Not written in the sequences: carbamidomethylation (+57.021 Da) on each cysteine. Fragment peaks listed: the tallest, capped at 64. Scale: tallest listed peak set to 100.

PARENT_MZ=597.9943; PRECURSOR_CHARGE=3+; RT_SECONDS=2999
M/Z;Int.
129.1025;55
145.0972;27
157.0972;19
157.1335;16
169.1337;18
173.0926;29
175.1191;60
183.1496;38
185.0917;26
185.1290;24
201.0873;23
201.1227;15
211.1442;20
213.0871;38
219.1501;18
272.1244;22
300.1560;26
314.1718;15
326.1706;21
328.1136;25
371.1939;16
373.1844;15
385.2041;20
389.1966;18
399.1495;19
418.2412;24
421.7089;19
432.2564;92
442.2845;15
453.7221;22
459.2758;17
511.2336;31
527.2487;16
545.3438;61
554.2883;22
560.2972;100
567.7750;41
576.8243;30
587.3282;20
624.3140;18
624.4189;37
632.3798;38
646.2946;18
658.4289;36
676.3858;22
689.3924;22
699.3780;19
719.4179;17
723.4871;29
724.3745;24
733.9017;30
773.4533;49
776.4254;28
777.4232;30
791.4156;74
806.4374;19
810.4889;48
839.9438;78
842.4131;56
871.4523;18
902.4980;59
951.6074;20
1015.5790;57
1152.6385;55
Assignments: y1 at 175.1191, a2 at 183.1496, PD-CO internal at 185.0917, IS internal at 201.1227, b2 at 211.1442, PD internal at 213.0871, b3 at 326.1706, PDD internal at 328.1136, b7++ at 389.1966, PDDA internal at 399.1495, y4 at 432.2564, PDDAK internal at 527.2487, y5 at 545.3438, y15+++ at 560.2972, b10++ at 567.7750, y10++ at 576.8243, b11++ at 624.3140, y6 at 658.4289, y12++ at 676.3858, b13++ at 724.3745, y13++ at 733.9017, y7 at 773.4533, y14++ at 791.4156, y15++ at 839.9438, y8 at 902.4980, y9 at 1015.5790, y10 at 1152.6385
Interpretation: LPDDAKHLEDLISVAR (confidence 99%)
Modifications: none | Elemental formula: C78H130N22O26 | Calculated mass: 1790.9527 Da | Error: +4.7 ppm | Explained intensity: 55% | Cleavages seen: 13 of 15 | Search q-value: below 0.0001 | Protein match: Ribosome-binding factor A (rbfA, Q0RDS6) | Protein positions: 98-113 | Protein's organism: Frankia alni | Observed mass: 1790.961 Da | Order taken from the database: A5-K6, V14-A15

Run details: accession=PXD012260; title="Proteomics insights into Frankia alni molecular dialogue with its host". Material from Frankia alni ACN14a was analysed. Sample details: strain: ACN14a. The enzyme used for digestion was trypsin. Instrument: Q Exactive.